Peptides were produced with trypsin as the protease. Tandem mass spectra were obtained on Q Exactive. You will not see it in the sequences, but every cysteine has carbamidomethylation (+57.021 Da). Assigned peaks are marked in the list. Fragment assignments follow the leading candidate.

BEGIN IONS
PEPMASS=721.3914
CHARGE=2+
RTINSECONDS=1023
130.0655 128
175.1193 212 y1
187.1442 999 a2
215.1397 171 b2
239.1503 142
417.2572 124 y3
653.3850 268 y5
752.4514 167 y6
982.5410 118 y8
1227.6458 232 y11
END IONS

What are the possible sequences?
TLSGTTEVHVNKR (0.99)

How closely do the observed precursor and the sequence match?
The computed m/z is 721.3915; the error is therefore -0.2 ppm.